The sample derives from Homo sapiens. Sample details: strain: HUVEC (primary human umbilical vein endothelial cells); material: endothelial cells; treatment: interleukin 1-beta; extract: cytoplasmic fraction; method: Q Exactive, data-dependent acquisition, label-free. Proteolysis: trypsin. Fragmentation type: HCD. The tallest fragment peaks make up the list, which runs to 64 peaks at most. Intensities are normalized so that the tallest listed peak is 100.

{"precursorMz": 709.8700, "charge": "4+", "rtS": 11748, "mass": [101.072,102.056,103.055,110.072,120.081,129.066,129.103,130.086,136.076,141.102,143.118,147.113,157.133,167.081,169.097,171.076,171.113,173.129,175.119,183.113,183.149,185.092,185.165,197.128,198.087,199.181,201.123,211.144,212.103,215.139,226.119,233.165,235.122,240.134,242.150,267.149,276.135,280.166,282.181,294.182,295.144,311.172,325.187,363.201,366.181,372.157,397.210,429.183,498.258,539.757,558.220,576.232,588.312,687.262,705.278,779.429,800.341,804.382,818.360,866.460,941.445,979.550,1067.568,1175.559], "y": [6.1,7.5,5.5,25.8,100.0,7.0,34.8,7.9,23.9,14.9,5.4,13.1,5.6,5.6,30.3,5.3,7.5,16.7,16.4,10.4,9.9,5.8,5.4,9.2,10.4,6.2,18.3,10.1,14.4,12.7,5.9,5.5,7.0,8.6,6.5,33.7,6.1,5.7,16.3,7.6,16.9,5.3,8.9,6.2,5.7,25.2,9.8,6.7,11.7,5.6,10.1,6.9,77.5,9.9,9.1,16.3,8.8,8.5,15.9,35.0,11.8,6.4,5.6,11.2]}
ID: FFAPAILSPNLFQLTPHHTDPQTSR as its M+1 isotope, probability 85% / other, probability 15%
Modified residues: none; Chemical formula: C131H195N35O36; Cleavages seen: 9 of 24; Protein match: Ras GTPase-activating protein 3 (RASA3, Q14644); Residues: 486-510; Taxon: Homo sapiens; Precursor neutral mass: 2835.451 Da (M+1 peak)
Ions assigned: 101.072 is imm. Q | 110.072 is imm. H | 120.081 is imm. F | 175.119 is y1 | 240.134 is int(APA) | 267.149 is a2 | 282.181 is int(PAI) | 295.144 is b2 | 325.187 is int(PNL) | 363.201 is y3 | 366.181 is b3 | 539.757 is y9++ | 588.312 is y5 | 804.382 is y7 | 941.445 is y8 | 1175.559 is y10